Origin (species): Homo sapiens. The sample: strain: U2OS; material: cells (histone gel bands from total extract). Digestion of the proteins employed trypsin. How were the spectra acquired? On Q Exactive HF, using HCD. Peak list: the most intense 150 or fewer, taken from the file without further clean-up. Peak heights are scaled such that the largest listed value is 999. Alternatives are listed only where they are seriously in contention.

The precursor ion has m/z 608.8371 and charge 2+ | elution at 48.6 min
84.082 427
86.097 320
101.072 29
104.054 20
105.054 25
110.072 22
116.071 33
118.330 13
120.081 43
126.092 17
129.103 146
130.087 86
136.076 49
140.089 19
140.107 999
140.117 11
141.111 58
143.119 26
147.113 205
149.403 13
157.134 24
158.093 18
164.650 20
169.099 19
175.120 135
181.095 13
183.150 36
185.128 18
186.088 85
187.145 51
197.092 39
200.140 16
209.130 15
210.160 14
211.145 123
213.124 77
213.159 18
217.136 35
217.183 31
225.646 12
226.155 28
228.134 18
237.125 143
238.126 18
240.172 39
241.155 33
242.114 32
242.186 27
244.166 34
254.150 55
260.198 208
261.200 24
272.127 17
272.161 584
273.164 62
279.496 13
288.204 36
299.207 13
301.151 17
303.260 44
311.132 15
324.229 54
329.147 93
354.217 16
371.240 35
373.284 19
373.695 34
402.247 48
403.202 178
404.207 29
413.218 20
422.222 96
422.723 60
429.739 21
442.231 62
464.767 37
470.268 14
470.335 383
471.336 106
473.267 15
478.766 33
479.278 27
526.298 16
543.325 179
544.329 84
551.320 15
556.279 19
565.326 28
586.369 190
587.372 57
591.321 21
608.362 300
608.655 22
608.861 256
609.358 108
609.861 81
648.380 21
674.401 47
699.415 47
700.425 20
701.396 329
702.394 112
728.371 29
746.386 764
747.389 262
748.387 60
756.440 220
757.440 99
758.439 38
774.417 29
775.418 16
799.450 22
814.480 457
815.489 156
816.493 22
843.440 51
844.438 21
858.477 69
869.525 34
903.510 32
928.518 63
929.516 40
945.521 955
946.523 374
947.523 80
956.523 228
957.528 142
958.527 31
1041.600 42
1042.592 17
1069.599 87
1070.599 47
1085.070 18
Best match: SK(+56.03)MIDK(+56.03)NLR (very likely, 90%)
Modifications: propionylation on K2 and propionylation on K6 | Bonds covered: 8 of 8 | Organism: Homo sapiens | Measured neutral mass: 1215.660 Da
Ions assigned: imm(L/I) 86.097; imm(M) 104.054; y1-NH3 158.093; y1 175.120; a2 244.166; b2-H2O 254.150; b2 272.161; b2 13C 273.164; y2 288.204; y3 402.247; b3 403.202; b3 13C 404.207; y7++ 473.267; y8++ 565.326; y4 586.369; y4 13C 587.372; y5 701.396; y5 13C 702.394; y6 814.480; y6 13C 815.489; y6 13C2 816.493; y7 945.521; y7 13C 946.523; y7 13C2 947.523